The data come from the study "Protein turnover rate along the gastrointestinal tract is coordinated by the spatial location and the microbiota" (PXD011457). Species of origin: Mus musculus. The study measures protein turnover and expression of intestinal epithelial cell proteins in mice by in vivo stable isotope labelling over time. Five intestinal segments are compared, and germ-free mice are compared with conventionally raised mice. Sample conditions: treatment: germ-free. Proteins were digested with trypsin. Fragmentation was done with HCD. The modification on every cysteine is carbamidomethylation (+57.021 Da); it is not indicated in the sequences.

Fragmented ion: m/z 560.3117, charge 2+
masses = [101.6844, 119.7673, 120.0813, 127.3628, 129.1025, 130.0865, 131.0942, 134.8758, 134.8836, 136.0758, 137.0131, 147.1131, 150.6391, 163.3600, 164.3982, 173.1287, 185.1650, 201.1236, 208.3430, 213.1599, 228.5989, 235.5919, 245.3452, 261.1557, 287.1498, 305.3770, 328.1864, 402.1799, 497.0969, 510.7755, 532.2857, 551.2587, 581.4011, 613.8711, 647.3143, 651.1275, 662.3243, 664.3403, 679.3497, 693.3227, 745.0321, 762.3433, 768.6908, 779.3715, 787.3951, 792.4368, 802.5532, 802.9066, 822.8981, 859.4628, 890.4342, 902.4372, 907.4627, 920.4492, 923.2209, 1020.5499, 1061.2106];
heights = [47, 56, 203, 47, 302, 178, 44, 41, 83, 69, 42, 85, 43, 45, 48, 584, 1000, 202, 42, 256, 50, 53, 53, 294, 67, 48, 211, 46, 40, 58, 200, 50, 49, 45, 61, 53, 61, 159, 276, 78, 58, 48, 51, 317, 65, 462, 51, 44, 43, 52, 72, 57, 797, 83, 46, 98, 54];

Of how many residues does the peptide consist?
Residue count: 9.

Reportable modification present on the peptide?
No, none to report.

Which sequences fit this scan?
1. VLDIFRDNK (confident)

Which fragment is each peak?
120.0813 -> imm F, 129.1025 -> y1-H2O+, 130.0865 -> y1-NH3+, 147.1131 -> y1+, 185.1650 -> a2+, 213.1599 -> b2+, 261.1557 -> y2+, 328.1864 -> b3+, 510.7755 -> y8++, 532.2857 -> y4+, 662.3243 -> y5-NH3+, 679.3497 -> y5+, 792.4368 -> y6+, 859.4628 -> b7+, 890.4342 -> y7-NH3+, 907.4627 -> y7+, 1020.5499 -> y8+

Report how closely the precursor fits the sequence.
The m/z should be 560.3115 in theory, so the error is +0.4 ppm.